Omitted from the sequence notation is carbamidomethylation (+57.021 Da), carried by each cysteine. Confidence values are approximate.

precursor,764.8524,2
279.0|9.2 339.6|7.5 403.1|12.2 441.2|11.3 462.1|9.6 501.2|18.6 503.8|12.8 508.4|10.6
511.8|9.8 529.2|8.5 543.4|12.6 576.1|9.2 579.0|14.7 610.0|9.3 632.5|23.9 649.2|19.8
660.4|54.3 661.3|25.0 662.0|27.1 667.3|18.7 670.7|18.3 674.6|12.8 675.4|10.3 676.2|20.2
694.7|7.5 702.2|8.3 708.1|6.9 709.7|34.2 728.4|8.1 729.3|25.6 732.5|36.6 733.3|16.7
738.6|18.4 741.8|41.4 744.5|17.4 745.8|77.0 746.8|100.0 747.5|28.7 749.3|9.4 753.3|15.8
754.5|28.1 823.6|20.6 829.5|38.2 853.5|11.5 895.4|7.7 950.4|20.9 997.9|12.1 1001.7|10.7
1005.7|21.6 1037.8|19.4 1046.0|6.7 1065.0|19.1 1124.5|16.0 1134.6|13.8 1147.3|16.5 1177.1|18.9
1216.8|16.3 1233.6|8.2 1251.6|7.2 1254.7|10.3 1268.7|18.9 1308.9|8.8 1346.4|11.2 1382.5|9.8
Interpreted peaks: y5 at 576.1, y9 at 950.4, y10 +S at 1037.8, y11 +S at 1124.5, b13 at 1268.7, y7-H2O at 744.5, b8-H2O at 749.3, b13-NH3 at 1251.6
Best candidate: STSESSTSSVDTVNK
Probability correct: 99%
Molecular formula: C59H101N17O30
Bond coverage: 5 of 14
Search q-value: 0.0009
Source protein: Serine/threonine-protein phosphatase 4 regulatory subunit 3-like central domain-containing protein (KP509_06G000800, A0A8T2UDQ6)
Species: Ceratopteris richardii
Observed mass: 1527.690 Da
Stretches of unproven order: S1-E4, T7-V10, D11-V13, N14-K15

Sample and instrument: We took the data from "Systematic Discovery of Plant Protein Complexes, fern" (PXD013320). Sample source (organism): Ceratopteris richardii. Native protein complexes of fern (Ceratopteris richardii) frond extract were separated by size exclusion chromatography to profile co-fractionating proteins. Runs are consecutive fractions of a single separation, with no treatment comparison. The sample: run type: fraction series; material: frond extract; extract: native extract, size exclusion chromatography. Protease used: trypsin. Run on Orbitrap Fusion. Low-resolution MS/MS; allow 0.5 m/z on fragment masses.